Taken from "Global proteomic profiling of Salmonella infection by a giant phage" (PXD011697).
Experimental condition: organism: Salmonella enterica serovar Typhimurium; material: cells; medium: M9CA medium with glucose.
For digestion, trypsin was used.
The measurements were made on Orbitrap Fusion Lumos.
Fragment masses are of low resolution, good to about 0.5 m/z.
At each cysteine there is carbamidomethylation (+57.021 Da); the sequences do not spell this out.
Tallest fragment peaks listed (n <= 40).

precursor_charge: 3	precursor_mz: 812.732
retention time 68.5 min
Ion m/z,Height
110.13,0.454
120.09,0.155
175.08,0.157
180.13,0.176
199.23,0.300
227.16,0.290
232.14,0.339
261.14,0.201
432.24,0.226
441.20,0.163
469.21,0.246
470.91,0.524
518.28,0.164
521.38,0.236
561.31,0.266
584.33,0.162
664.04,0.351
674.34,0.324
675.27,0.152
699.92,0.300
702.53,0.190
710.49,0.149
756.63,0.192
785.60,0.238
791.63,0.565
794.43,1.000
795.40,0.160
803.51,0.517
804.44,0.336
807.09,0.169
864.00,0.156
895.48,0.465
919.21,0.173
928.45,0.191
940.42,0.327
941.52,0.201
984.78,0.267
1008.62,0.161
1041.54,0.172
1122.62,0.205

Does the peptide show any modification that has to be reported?
Yes, list oxidation on M2.

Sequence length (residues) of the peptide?
It contains 22 residues.

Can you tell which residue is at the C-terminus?
R, arginine.

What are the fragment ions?
y1	175.08
y2	232.14
y4	432.24
y5	561.31
y6	674.34
y7	803.51
y8	940.42
y8 2+	470.91
y9	1041.54
y9 2+	521.38
y12 2+	664.04
y16 2+	864.00
y18 2+	984.78
y19 3+	702.53
b2	261.14
b4	469.21
b6	710.49
b11 2+	584.33
b7-NH3	794.43
b21-H2O 2+	1122.62
a4	441.20
precursor-H2O 3+	807.09
immonium H	110.13
y6 iso1	675.27
b7-NH3 iso1	795.40
y7 iso1	804.44
y8 iso1	941.52

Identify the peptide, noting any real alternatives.
IM(ox)AHIQTIADGDLTHEIEAEGR
Confidence in the match: firm
Not ruled out: nothing close

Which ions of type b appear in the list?
b2, b4, b6 and b11.

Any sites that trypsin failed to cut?
Missed cleavages: none.